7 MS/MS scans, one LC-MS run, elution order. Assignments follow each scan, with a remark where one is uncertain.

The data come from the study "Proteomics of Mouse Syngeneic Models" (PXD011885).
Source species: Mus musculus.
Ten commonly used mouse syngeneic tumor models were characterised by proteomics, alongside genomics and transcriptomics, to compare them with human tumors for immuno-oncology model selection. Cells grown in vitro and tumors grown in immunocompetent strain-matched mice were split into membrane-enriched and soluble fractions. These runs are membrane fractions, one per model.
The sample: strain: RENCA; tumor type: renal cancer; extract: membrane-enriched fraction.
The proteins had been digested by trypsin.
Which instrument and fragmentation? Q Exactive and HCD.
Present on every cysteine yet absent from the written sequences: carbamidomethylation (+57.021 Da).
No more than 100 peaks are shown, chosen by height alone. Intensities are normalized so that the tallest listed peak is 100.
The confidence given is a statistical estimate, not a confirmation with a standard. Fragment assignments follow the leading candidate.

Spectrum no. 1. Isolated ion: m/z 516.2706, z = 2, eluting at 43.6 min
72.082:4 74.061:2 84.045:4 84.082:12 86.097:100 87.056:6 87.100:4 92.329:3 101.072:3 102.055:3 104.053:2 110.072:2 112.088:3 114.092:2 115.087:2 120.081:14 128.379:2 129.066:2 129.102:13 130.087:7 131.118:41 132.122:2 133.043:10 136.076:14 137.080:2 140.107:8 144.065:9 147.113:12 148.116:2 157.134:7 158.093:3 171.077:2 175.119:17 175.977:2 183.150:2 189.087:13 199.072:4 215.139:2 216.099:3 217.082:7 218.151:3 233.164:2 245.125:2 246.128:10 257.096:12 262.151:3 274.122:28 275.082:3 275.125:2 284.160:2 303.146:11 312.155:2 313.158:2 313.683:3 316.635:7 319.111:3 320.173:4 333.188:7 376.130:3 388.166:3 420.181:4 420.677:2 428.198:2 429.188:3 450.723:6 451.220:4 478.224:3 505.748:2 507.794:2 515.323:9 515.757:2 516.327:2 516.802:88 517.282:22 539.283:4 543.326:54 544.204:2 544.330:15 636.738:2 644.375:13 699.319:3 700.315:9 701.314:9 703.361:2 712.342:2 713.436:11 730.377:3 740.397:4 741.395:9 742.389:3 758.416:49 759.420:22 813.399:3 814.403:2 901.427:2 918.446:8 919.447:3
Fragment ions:
| m/z | ion |
|---|---|
| 74.06 | immonium T |
| 86.10 | immonium L/I |
| 87.06 | immonium N |
| 87.10 | immonium L/I iso1 |
| 112.09 | immonium R-NH3 |
| 133.04 | immonium C(cam) |
| 158.09 | y1-NH3+ |
| 175.12 | y1+ |
| 216.10 | internal NT |
| 245.13 | y2-NH3+ |
| 246.13 | a2+ |
| 262.15 | y2+ |
| 274.12 | b2+ |
| 275.08 | internal CN |
| 275.13 | b2+ iso1 |
| 313.68 | y6-H2O++ |
| 333.19 | y3+ |
| 376.13 | internal CNT |
| 388.17 | b3+ |
| 450.72 | y8-H2O++ |
| 543.33 | y5+ |
| 544.33 | y5+ iso1 |
| 644.38 | y6+ |
| 741.40 | y7-NH3+ |
| 758.42 | y7+ |
| 759.42 | y7+ iso1 |
| 901.43 | y8-NH3+ |
| 918.45 | y8+ |
| 919.45 | y8+ iso1 |
Matches:
#1 LCNTPLASR (confident, 99%)
Explained intensity: 47%; Neutral mass: 1030.527 Da

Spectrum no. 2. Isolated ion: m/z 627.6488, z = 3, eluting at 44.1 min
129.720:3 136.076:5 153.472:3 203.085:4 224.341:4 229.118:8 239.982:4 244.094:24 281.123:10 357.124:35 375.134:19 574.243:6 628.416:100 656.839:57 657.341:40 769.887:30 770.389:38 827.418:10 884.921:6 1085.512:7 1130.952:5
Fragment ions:
| m/z | ion |
|---|---|
| 229.12 | b2+ |
| 656.84 | y12++ |
| 657.34 | y12++ iso1 |
| 769.89 | y14++ |
| 770.39 | y14++ iso1 |
| 827.42 | y7-NH3+ |
| 1085.51 | y10-NH3+ |
Matches:
#1 LDNPEPISNGRPQSNSR (tentative, 60%)
Neutral mass: 1879.925 Da

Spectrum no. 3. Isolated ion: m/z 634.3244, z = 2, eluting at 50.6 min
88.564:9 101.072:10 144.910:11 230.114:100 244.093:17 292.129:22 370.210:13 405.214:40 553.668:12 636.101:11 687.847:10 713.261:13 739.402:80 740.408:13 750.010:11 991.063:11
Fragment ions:
| m/z | ion |
|---|---|
| 244.09 | b2+ |
| 292.13 | b5-NH3++ |
| 370.21 | y7++ |
| 739.40 | y7+ |
| 740.41 | y7+ iso1 |
Matches:
#1 ENREAVAPEPR (tentative, 60%)
Neutral mass: 1266.634 Da

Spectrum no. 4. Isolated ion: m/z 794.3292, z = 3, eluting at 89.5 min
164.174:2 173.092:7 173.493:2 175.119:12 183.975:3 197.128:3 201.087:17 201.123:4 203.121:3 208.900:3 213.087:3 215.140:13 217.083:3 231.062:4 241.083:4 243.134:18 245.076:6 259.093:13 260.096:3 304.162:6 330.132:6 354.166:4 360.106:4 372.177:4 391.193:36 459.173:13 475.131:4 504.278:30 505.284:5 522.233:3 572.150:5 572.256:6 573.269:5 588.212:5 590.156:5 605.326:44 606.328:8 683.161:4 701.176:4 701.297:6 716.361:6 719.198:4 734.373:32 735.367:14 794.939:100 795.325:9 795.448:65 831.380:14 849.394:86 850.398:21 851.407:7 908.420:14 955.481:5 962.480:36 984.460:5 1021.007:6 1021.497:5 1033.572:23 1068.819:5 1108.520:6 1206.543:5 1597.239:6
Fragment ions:
| m/z | ion |
|---|---|
| 173.09 | a2+ |
| 175.12 | y1+ |
| 197.13 | internal TL-H2O |
| 201.09 | b2+ |
| 201.12 | internal LS |
| 215.14 | internal TL |
| 217.08 | internal SE |
| 231.06 | internal DD |
| 241.08 | internal EE-H2O |
| 243.13 | internal EL |
| 245.08 | internal ED |
| 259.09 | internal EE |
| 260.10 | internal EE iso1 |
| 304.16 | y2+ |
| 330.13 | b3+ |
| 354.17 | internal EEL-H2O |
| 360.11 | internal EDD |
| 372.18 | internal EEL |
| 391.19 | y3+ |
| 459.17 | b4+ |
| 475.13 | internal EDDD |
| 504.28 | y4+ |
| 505.28 | y4+ iso1 |
| 572.26 | b5+ |
| 605.33 | y5+ |
| 606.33 | y5+ iso1 |
| 701.30 | b6+ |
| 716.36 | y6-H2O+ |
| 734.37 | y6+ |
| 831.38 | y7-H2O+ |
| 849.39 | y7+ |
| 850.40 | y7+ iso1 |
| 851.41 | y7+ iso2 |
| 962.48 | y8+ |
| 1206.54 | y10+ |
Matches:
#1 AEEELEEDDDDELDETLSER (confident, 99%)
Explained intensity: 61%; Neutral mass: 2379.966 Da

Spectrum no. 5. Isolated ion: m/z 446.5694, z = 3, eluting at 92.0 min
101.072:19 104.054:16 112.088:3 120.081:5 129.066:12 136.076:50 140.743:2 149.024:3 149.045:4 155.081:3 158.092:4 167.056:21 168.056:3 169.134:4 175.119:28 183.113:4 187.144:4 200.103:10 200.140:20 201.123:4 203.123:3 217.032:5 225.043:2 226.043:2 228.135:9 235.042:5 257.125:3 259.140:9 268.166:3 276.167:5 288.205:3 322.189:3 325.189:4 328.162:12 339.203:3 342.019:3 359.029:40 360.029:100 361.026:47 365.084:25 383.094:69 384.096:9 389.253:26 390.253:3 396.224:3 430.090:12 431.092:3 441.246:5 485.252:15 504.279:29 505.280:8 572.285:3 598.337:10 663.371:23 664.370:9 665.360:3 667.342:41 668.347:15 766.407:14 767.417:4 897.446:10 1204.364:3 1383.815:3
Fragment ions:
| m/z | ion |
|---|---|
| 101.07 | a2+ |
| 104.05 | immonium M |
| 112.09 | immonium R-NH3 |
| 129.07 | b2+ |
| 136.08 | immonium Y |
| 158.09 | y1-NH3+ |
| 175.12 | y1+ |
| 200.10 | b3+ |
| 257.13 | b4+ |
| 259.14 | y2-NH3+ |
| 276.17 | y2+ |
| 328.16 | b5+ |
| 389.25 | y3+ |
| 390.25 | y3+ iso1 |
| 441.25 | b6+ |
| 504.28 | y4+ |
| 505.28 | y4+ iso1 |
| 572.29 | b7+ |
| 667.34 | y5+ |
| 668.35 | y5+ iso1 |
| 766.41 | y6+ |
| 767.42 | y6+ iso1 |
| 897.45 | y7+ |
Matches:
#1 GAAGALMVYDITR (confident, 99%)
Explained intensity: 40%; Neutral mass: 1336.686 Da

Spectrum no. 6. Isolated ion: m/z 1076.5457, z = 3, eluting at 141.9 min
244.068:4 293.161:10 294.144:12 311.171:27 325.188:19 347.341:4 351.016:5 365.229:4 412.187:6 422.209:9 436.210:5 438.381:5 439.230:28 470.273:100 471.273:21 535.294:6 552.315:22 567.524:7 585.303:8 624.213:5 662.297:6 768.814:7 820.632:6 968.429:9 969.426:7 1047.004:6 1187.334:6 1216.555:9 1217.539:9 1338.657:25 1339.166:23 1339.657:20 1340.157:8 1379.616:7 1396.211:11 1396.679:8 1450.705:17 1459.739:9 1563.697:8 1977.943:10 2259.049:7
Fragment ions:
| m/z | ion |
|---|---|
| 293.16 | b3-H2O+ |
| 294.14 | b3-NH3+ |
| 311.17 | b3+ |
| 325.19 | internal PVQ |
| 412.19 | internal YFT |
| 422.21 | b4-NH3+ |
| 439.23 | b4+ |
| 470.27 | y4+ |
| 471.27 | y4+ iso1 |
| 535.29 | b5-NH3+ |
| 552.32 | b5+ |
| 585.30 | y5+ |
| 968.43 | y8+ |
| 969.43 | y8+ iso1 |
| 1216.56 | y10+ |
| 1338.66 | y23++ |
| 1339.17 | y23++ iso1 |
| 1339.66 | y23++ iso2 |
| 1340.16 | y23++ iso3 |
| 1379.62 | y11+ |
| 1450.71 | y25-NH3++ |
| 1563.70 | y13+ |
| 1977.94 | y17+ |
Matches:
#1 NPVQISQEQLLALETALYFTHMDDPTPR (fairly confident, 90%)
Explained intensity: 78%; Neutral mass: 3226.615 Da

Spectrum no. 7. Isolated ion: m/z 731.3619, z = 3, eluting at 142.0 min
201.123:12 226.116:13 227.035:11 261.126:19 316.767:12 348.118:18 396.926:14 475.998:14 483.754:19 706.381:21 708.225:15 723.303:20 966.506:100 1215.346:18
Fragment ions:
| m/z | ion |
|---|---|
| 201.12 | internal VT |
| 261.13 | internal PY |
| 483.75 | y8++ |
| 706.38 | y6+ |
| 723.30 | b6+ |
| 966.51 | y8+ |
Matches:
#1 YEEVMAVLGSFPYVTMDIK (tentative, 60%)
Neutral mass: 2191.064 Da